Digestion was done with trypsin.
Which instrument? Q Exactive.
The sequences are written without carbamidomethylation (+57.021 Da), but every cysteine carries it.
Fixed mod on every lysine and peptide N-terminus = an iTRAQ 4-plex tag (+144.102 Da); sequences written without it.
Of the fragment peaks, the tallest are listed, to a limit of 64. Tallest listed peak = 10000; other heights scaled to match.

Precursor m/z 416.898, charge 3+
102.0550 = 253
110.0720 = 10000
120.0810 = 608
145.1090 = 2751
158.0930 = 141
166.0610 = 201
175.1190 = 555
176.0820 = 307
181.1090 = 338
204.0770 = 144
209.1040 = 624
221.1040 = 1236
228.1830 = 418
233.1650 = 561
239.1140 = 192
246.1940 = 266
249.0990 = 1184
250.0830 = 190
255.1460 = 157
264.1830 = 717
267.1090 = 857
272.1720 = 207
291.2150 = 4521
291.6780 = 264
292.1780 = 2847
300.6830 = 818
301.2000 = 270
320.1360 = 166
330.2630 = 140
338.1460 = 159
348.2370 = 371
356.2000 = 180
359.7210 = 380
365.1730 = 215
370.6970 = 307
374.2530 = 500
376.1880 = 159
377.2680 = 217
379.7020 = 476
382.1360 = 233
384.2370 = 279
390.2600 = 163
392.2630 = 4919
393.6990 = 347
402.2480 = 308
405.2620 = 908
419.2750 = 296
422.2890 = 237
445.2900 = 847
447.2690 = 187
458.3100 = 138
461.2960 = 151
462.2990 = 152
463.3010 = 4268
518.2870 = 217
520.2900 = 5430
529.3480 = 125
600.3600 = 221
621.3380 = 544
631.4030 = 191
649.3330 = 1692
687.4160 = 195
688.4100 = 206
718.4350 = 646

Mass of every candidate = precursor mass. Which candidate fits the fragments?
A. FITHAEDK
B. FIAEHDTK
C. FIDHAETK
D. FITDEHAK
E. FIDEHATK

Answer: E (FIDEHATK).

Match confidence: high
Peak identities:
mz,ion
102.0550,imm. E
110.0720,imm. H
120.0810,imm. F
145.1090,whole tag
181.1090,int. HA-CO
209.1040,int. HA
239.1140,int. EH-CO
249.0990,int. EH-H2O
264.1830,a(1)
267.1090,int. EH
291.2150,y(1)
291.6780,y(4)-H2O^2
292.1780,b(1)
300.6830,y(4)^2
320.1360,int. EHA-H2O
338.1460,int. EHA
356.2000,y(5)-H2O^2
374.2530,y(2)-H2O
377.2680,a(2)
382.1360,int. DEH
392.2630,y(2)
393.6990,b(5)^2
405.2620,b(2)
445.2900,y(3)-H2O
463.3010,y(3)
520.2900,b(3)
600.3600,y(4)
621.3380,a(4)
649.3330,b(4)